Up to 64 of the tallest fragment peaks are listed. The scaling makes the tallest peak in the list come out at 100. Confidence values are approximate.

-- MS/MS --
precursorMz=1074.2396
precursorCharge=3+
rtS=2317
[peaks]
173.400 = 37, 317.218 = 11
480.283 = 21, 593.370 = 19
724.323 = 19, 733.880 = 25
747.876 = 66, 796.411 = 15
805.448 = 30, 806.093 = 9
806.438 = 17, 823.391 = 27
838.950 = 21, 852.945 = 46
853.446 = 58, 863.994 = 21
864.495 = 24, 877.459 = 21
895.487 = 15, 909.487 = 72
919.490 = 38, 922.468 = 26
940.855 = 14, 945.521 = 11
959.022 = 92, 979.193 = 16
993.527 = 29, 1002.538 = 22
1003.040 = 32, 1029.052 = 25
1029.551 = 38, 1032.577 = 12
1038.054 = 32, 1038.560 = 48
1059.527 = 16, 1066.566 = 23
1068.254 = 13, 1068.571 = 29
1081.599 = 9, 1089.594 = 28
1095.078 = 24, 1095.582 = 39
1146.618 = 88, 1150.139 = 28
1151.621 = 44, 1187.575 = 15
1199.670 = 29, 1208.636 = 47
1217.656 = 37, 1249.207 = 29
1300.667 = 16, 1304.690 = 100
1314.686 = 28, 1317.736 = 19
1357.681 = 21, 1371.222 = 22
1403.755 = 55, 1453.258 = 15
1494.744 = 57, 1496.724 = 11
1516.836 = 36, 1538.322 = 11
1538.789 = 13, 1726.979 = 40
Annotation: 317.218 y3 | 480.283 y4 | 593.370 y5 | 724.323 b5 | 747.876 b12++ | 805.448 y7 | 823.391 b6 | 852.945 b14++ | 853.446 b14++ M+1 | 863.994 y17++ | 864.495 y17++ M+1 | 909.487 b15++ | 919.490 y8 | 922.468 b7 | 940.855 y26+++ | 959.022 b16++ | 979.193 y27+++ | 993.527 b17-H2O++ | 1002.538 b17++ | 1003.040 b17++ M+1 | 1029.052 b18-H2O++ | 1029.551 b18-NH3++ | 1032.577 y9 | 1038.054 b18++ | 1038.560 b18++ M+1 | 1059.527 b8 | 1066.566 b19++ | 1068.571 precursor-NH3+++ | 1081.599 y21++ | 1089.594 y10 | 1095.078 b20++ | 1095.582 b20++ M+1 | 1146.618 y11 | 1150.139 y22++ | 1151.621 b21++ | 1187.575 b9 | 1199.670 y23++ | 1208.636 b22++ | 1217.656 y12 | 1249.207 y24++ | 1300.667 b10 | 1304.690 y13 | 1314.686 b24++ | 1317.736 y25++ | 1357.681 b11 | 1371.222 b25++ | 1403.755 y14 | 1494.744 b12 | 1516.836 y15 | 1726.979 y17
Putative peptide: WVDWHVVHQLGHPILVSAGGINPDIYAVK, 99%
Chemical formula: C152H226N40O38; Calculated monoisotopic mass: 3219.6982 Da; Cleavages seen: 23 of 28; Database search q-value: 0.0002; Source protein: Putative lipoprotein YerB (yerB, A0A0D8FX20); Residues: 150-178; Organism: Ferrimicrobium acidiphilum; Precursor neutral mass: 3219.697 Da

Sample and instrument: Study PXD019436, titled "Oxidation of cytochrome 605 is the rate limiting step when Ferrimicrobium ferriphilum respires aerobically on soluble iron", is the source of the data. Organism(s): Ferrimicrobium acidiphilum DSM 19497. Conditions of this sample: run type: fraction series; strain: DSM 19497; material: cells; fraction: basic reverse phase fraction 07. Digested with trypsin. Precursors were fragmented using HCD; instrument: Orbitrap Fusion.